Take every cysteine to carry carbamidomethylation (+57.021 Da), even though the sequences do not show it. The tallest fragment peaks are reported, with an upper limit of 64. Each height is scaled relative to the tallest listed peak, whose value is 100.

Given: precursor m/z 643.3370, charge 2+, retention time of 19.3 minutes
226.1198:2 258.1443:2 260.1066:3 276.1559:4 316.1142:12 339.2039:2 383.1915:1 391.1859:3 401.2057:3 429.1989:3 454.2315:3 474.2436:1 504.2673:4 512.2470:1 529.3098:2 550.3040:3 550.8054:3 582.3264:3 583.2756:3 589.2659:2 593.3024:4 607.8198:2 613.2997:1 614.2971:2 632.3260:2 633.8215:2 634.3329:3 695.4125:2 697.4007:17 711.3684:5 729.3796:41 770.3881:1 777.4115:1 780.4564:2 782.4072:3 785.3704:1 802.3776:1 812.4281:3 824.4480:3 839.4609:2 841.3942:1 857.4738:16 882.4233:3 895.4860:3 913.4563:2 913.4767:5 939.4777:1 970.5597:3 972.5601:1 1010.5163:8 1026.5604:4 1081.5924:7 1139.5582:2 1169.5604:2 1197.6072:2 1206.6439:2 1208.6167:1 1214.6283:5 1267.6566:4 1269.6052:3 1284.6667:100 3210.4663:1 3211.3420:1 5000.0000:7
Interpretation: VCITDPAPERK - 55% or VCITDPAPREK - 30%
Two adjacent residues could be the other way round.
Precursor neutral mass: 1284.659 Da
Peak assignments for the leading candidate:
mz,ion
260.1066,b2
474.2436,b4
529.3098,y4
589.2659,b5
634.3329,precursor-H2O^2
697.4007,y6
812.4281,y7
913.4767,y8
1026.5604,y9
1139.5582,b10
1169.5604,y10-NH3

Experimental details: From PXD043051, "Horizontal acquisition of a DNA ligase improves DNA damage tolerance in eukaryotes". This one is from Adineta vaga. The enzyme used for digestion was trypsin. MS instrument: timsTOF Pro.